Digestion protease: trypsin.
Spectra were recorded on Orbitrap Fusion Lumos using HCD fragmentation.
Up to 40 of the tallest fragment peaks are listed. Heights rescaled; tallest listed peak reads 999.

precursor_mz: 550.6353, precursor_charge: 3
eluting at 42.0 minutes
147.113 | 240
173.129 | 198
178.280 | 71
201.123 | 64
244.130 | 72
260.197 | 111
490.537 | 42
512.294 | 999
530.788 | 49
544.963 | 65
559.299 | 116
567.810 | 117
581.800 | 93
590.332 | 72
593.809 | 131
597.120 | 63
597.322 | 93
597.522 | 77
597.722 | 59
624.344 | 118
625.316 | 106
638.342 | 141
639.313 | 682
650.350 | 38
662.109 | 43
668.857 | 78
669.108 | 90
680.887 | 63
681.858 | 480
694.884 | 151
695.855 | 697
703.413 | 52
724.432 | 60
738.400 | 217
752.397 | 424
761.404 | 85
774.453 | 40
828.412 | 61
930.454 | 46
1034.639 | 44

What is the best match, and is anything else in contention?
DWRRVYAIGC[Carbamidomethyl]LLK
Conf.: near certain, 99%

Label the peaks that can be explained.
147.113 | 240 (y1)
173.129 | 198 (?)
178.280 | 71 (?)
201.123 | 64 (?)
244.130 | 72 (?)
260.197 | 111 (y2)
490.537 | 42 (?)
512.294 | 999 (y12³⁺)
530.788 | 49 (b8²⁺)
544.963 | 65 (prec-NH3³⁺)
559.299 | 116 (b9²⁺)
567.810 | 117 (?)
581.800 | 93 (?)
590.332 | 72 (y5)
593.809 | 131 (?)
597.120 | 63 (?)
597.322 | 93 (?)
597.522 | 77 (?)
597.722 | 59 (?)
624.344 | 118 (?)
625.316 | 106 (?)
638.342 | 141 (?)
639.313 | 682 (b10²⁺)
650.350 | 38 (?)
662.109 | 43 (?)
668.857 | 78 (?)
669.108 | 90 (?)
680.887 | 63 (?)
681.858 | 480 (?)
694.884 | 151 (?)
695.855 | 697 (b11²⁺)
703.413 | 52 (y6)
724.432 | 60 (?)
738.400 | 217 (?)
752.397 | 424 (b12²⁺)
761.404 | 85 (?)
774.453 | 40 (y7)
828.412 | 61 (?)
930.454 | 46 (b7-NH3)
1034.639 | 44 (?)